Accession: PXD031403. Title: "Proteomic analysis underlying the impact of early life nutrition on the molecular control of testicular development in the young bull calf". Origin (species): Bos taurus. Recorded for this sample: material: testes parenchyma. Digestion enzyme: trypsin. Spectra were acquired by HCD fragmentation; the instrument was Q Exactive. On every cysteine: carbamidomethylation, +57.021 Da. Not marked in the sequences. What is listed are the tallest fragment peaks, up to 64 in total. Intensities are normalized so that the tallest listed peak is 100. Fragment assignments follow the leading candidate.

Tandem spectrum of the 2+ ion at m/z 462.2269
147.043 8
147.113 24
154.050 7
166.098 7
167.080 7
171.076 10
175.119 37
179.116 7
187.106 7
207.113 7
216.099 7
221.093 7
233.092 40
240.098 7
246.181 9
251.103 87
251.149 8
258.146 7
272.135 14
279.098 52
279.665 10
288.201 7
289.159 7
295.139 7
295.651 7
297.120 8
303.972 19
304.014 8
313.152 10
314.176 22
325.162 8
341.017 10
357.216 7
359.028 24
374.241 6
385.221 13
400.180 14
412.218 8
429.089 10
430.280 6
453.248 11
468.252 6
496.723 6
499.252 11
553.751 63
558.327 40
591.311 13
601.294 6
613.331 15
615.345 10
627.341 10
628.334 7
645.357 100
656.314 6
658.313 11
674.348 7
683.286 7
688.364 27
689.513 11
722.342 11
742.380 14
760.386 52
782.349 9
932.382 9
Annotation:
y1	147.11
internal SQ	216.10
y2	246.18
a2	251.10
b2	279.10
y5^2+	279.67
internal PSQ-18	295.14
internal PSQ	313.15
y6-18^2+	314.18
y3-17	357.22
y3	374.24
internal SPSQ	400.18
internal PSQV	412.22
y5	558.33
y6-18	627.34
y6-17	628.33
y6	645.36
y7-18	742.38
y7	760.39
Peptide candidates:
* YDSPSQVK (99%)
PTMs: none
Elemental formula: C40H62N10O15
Calculated mass: 922.4396 Da
Error: -0.4 ppm
Explained intensity: 47%
Bonds covered: 6 of 7
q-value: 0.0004
Source protein: Methyl-CpG binding domain protein 3 (MBD3, A0AAA9T4U1)
Position in protein: 83-90
Stretches of unproven order: P4-S5